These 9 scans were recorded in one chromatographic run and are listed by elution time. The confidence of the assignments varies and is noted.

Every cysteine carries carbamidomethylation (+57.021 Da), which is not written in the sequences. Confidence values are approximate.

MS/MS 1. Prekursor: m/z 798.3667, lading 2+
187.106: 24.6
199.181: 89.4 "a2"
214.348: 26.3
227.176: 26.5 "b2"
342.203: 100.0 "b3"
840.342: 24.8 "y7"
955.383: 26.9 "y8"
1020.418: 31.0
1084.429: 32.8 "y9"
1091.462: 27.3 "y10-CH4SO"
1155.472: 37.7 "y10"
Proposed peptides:
1. ILDVAEDM(+15.99)SDTQSR 90%
Share of listed intensity explained: 82%
Backbone bonds with an ion: 6 of 13
Protein: Aspartate carbamoyltransferase catalytic subunit (NMQ05_08820, A0ACD4BAG2)

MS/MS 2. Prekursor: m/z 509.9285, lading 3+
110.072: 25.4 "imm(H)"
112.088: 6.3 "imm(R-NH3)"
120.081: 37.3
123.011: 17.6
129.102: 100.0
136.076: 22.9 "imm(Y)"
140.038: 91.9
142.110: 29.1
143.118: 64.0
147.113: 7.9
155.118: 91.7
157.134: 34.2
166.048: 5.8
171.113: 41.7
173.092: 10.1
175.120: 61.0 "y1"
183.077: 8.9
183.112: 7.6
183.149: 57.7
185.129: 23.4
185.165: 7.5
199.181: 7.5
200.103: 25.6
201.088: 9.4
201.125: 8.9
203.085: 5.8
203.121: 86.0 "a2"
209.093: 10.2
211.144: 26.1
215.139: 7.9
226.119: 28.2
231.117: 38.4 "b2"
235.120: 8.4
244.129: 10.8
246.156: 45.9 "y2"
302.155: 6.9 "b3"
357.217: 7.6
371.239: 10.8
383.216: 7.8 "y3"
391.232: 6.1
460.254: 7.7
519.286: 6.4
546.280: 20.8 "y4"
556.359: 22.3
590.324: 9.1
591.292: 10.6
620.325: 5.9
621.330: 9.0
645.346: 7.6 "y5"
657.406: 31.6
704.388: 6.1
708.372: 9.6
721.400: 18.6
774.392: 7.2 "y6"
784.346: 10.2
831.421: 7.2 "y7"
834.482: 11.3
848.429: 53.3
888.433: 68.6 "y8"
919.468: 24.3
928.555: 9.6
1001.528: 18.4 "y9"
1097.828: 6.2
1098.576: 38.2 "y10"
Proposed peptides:
1. VMAQPLGGEVYHAR 99%
Share of listed intensity explained: 31%
Backbone bonds with an ion: 12 of 13

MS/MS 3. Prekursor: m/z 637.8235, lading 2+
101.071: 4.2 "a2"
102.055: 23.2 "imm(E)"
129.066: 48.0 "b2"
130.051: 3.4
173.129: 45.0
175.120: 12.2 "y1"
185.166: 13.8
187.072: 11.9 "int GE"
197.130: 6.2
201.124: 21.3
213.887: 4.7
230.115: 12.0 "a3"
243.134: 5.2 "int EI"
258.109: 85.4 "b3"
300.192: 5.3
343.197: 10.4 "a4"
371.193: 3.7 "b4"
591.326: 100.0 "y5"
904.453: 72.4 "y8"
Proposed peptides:
1. AGEIPTDPGVYR 90%
Share of listed intensity explained: 80%
Backbone bonds with an ion: 5 of 11

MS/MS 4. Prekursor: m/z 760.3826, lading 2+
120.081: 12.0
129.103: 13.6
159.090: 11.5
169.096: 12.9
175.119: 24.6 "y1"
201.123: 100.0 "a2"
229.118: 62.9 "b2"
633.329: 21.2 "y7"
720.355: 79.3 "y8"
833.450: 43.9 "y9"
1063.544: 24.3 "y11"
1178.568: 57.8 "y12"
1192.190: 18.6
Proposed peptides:
1. DLIDTEISGGGSTVR 99%
Share of listed intensity explained: 86%
Backbone bonds with an ion: 7 of 14

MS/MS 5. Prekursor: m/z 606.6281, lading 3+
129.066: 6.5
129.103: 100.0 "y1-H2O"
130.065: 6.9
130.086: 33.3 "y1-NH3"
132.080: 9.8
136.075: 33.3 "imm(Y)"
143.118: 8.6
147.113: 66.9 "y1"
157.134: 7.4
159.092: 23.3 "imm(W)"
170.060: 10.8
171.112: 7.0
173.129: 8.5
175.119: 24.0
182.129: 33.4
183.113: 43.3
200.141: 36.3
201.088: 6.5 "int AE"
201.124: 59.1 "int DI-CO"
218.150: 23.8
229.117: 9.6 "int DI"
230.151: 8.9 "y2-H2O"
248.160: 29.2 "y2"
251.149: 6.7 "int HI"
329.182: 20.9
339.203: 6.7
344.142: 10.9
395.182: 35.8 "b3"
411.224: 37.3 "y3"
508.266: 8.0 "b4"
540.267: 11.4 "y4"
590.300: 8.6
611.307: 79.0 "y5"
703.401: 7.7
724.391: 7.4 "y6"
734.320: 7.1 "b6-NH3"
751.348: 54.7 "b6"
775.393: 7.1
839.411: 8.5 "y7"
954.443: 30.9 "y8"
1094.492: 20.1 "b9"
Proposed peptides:
1. WAHIQDIDDIAEYTK 99%
Share of listed intensity explained: 70%
Backbone bonds with an ion: 11 of 14
Protein: Inorganic diphosphatase (NMQ05_02830, A0ACD4B822)

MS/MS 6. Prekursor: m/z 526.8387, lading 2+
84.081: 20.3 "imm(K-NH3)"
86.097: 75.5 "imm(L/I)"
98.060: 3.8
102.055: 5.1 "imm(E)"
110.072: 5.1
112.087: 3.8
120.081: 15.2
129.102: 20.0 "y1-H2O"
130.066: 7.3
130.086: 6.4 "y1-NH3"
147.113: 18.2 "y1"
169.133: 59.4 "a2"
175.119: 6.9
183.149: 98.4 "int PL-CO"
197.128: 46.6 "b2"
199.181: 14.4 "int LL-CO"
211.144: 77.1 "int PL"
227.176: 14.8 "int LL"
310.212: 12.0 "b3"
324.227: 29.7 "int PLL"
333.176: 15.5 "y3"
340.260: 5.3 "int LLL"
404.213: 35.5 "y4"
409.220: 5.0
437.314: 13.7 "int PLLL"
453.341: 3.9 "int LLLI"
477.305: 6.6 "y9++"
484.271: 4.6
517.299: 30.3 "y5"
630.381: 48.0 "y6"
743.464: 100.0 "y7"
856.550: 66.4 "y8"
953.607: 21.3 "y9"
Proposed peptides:
1. VPLLLIAGEK 99%
Share of listed intensity explained: 94%
Backbone bonds with an ion: 8 of 9

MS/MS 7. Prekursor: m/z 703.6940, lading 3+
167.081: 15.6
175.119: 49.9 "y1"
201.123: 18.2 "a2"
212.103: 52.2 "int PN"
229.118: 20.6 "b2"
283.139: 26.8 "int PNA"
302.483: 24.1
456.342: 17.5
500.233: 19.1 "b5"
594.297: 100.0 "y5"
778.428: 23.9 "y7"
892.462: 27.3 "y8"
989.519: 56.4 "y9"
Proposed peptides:
1. IDVDGITTFASPNALSAFNR 80%
2. LDVDGITTFASPNALSAFNR 10%

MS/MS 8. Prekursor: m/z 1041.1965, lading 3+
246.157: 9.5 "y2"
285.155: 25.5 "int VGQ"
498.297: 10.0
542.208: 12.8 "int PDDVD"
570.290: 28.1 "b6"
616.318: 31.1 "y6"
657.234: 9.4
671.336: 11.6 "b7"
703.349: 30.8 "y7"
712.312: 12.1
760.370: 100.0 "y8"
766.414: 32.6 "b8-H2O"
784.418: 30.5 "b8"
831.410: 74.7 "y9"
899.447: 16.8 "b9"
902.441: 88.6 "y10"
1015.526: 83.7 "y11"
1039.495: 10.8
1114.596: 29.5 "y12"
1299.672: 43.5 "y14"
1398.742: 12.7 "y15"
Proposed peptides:
1. GALEQATIDPDDVDAVIVGQVLAAGSGQNAAR 90%
Share of listed intensity explained: 94%
Backbone bonds with an ion: 14 of 31

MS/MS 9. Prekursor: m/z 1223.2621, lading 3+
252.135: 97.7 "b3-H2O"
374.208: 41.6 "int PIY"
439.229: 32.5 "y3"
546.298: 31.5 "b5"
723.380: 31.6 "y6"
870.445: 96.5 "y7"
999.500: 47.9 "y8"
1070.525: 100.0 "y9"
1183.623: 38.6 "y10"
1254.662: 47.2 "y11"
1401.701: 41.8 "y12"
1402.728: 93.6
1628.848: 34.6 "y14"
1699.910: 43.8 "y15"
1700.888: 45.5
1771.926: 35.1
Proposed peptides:
1. ATPIYQTTSYVFDSADHAANLFALAEFGNIYTR 90%
Share of listed intensity explained: 80%
Backbone bonds with an ion: 11 of 32

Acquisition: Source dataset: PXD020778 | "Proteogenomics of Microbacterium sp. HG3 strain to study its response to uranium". Organism of origin: Microbacterium sp. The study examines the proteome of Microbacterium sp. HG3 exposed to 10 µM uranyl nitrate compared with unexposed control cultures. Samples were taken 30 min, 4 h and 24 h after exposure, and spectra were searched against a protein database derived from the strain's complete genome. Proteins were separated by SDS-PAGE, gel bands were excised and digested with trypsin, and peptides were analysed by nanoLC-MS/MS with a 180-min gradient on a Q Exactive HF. Experimental condition: strain: HG3. For digestion, trypsin was used. Measurements were performed with Q Exactive HF as the instrument.